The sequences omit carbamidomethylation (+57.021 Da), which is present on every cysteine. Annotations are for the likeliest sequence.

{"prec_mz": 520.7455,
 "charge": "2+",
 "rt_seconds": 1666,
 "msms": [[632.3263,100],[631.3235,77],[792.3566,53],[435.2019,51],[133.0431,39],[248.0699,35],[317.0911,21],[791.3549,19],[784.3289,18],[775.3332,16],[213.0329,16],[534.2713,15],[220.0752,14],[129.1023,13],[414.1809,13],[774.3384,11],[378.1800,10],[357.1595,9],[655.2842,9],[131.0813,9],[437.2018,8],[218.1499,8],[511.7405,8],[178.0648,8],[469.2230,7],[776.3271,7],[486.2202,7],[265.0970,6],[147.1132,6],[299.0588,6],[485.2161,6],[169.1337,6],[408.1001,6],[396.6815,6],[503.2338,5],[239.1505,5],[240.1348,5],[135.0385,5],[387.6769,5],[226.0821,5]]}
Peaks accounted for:
469.2230	y3+ +MYR
655.2842	y5+ +AD
784.3289	y6+ +E
239.1505	b2-H2O+
240.1348	b2-NH3+
511.7405	prec-H2O++
Top hit: QKEADMYR (prob. 0.90)
Modifications: none
Elemental formula: C43H69N13O15S
Precursor error: +0.7 ppm
Explained intensity: 8%
Cleavages seen: 3 of 7
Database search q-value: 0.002
From protein: Serine/threonine-protein kinase RIO1 (RIOK1, Q9BRS2)
Protein positions: 141-148
Taxon: Homo sapiens
Order not shown by the fragments: Q1-K2, A4-D5, M6-R8

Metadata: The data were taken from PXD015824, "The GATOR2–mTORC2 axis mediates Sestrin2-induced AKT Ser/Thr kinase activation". The biological material was derived from Homo sapiens. HepG2 lysates (CHAPS buffer) Flag-bead pull-down, on-bead reduction, alkylation, trypsin digestion, C18 desalting; nano-LC on 50 cm PepMap C18, 180 min gradient; Orbitrap Fusion, data-dependent CID MS/MS, top speed. Digestion protease: trypsin. How were the spectra acquired? On Orbitrap Fusion, using HCD.